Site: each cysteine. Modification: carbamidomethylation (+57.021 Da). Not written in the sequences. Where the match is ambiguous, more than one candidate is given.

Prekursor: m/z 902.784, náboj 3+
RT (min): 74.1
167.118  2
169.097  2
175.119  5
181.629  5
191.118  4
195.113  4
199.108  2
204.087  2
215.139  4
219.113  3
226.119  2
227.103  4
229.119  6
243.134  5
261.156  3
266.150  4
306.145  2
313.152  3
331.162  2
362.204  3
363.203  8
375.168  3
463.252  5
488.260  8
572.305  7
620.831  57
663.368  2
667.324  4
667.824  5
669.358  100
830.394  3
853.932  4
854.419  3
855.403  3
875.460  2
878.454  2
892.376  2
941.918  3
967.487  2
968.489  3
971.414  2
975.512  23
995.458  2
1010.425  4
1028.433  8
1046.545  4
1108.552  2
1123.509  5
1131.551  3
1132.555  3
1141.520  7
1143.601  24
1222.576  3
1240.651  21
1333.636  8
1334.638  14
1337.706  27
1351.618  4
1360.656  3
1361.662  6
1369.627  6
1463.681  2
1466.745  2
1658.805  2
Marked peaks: 167.118 int PP-CO, 169.097 int PA, 191.118 a2+, 195.113 int PP, 199.108 int EP-CO, 215.139 int IT, 219.113 b2+, 227.103 int EP, 229.119 int VE, 261.156 y2+, 266.150 int PPA, 306.145 b3+, 313.152 int PSQ, 362.204 y3+, 363.203 int PPPA, 375.168 b4-H2O+, 463.252 y4+, 488.260 y9++, 572.305 y11++, 620.831 y12++, 663.368 y6+, 669.358 y13++, 878.454 y8+, 971.414 b9+, 975.512 y9+, 1010.425 b10-H2O+, 1028.433 b10+, 1046.545 y10+, 1123.509 b11-H2O+, 1141.520 b11+, 1143.601 y11+, 1222.576 b12-H2O+, 1240.651 y12+, 1337.706 y13+, 1351.618 b13-H2O+, 1369.627 b13+, 1466.745 y14+
Peptide matches: {"AFSSFSSEQGLVEPPPAPSQSITTNK": 0.99}
Chemical formula: C119H184N30O42
Calculated monoisotopic mass: 2705.3184 Da
Intensity explained: 79%
Cleavages seen: 16 of 25
Order not fixed by the main ion series: A1-F2, S4-Q9, S19-Q20, S21-I22, N25-K26

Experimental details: Sample from Cricetulus griseus. Sample details: strain: CHO-K1GS (non-antibody producing); material: cell pellet; medium: CD FortiCHO with 4 mM L-glutamine; treatment: cycloheximide before harvest; dose: 100 µg/ml for 5 min; time: 96 h (exponential phase). Peptides were produced with trypsin as the protease. Instrument = Orbitrap Eclipse; fragmentation = HCD.